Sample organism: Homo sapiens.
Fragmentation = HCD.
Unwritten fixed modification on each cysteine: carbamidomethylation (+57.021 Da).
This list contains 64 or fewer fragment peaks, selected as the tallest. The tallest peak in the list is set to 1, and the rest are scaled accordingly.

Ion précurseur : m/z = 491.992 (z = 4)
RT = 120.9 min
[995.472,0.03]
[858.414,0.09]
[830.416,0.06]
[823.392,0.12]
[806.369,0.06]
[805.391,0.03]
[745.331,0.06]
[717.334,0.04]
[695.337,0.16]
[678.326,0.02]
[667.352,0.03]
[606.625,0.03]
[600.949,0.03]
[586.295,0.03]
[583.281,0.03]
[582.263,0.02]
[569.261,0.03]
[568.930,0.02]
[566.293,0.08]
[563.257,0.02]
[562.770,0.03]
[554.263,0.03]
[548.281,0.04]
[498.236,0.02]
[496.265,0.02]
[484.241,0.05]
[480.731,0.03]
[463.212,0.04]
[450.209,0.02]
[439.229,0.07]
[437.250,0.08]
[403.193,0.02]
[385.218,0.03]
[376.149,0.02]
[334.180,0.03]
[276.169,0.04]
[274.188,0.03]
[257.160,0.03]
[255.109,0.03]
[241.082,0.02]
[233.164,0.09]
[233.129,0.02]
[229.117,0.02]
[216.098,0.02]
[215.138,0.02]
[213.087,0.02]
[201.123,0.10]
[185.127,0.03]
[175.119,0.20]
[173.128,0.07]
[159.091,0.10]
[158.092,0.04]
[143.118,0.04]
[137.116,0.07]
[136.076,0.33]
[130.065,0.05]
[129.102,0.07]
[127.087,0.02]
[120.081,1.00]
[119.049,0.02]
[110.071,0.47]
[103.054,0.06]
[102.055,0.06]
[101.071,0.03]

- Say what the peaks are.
  175.119: y(1)
274.188: y(2)
437.250: y(3)
566.293: y(4)
695.337: y(5)
823.392: y(6)
480.731: y(7)++
717.334: y(10)++
568.930: y(12)+++
606.625: y(13)+++
158.092: y(1)-NH3
257.160: y(2)-NH3
548.281: y(4)-H2O
805.391: y(6)-H2O
806.369: y(6)-NH3
403.193: y(6)-H2O++
678.326: b(5)-NH3
562.770: b(8)-H2O++
563.257: b(8)-NH3++
233.164: a(2)
201.123: int(LD-CO)
229.117: int(LD)
385.218: int(LDR)
582.263: int(DRYF)
101.071: immonium Q
102.055: immonium E
110.071: immonium H
120.081: immonium F
136.076: immonium Y
569.261: y(12)+++ 13C

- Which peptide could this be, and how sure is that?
  - FLDRYFYHQEEYVR (confidence 0.98)

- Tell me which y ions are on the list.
  y1, y2, y3, y4, y5, y6, y7, y10, y12 and y13.

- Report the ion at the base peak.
  m/z 120.081 corresponds to immonium F, i.e. the immonium ion of phenylalanine.

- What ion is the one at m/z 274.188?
  That peak, m/z 274.188, is y(2): the last 2 residues (VR), charge 1+.